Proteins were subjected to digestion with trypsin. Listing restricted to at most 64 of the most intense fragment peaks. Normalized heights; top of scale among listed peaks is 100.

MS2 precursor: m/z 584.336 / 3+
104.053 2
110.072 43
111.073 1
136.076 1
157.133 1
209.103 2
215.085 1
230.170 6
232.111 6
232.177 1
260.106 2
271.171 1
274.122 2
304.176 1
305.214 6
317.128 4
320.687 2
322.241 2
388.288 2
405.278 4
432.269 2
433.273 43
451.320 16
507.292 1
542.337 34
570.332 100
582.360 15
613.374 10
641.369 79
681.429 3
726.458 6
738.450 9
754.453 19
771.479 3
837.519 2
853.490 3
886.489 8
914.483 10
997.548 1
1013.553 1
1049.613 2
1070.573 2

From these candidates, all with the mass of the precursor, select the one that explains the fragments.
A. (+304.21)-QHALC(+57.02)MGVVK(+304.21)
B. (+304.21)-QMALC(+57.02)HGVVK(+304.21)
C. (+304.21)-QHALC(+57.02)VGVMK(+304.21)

Best fit: C
Matches (b and y ions) = 8 for A, 2 for B and 13 for C.

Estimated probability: 99%
Ions assigned: 104.053 imm. M | 110.072 imm. H | 209.103 internal HA | 232.111 internal C(+57.02)V-CO | 260.106 internal C(+57.02)V | 274.122 internal LC(+57.02) | 305.214 intact tag | 317.128 internal C(+57.02)VG | 405.278 a1 | 433.273 b1 | 451.320 y1 | 542.337 a2 | 570.332 b2 | 582.360 y2 | 613.374 a3 | 641.369 b3 | 681.429 y3 | 726.458 a4 | 738.450 y4 | 754.453 b4 | 837.519 y5 | 886.489 a5 | 914.483 b5 | 997.548 y6 | 1013.553 b6 | 1070.573 b7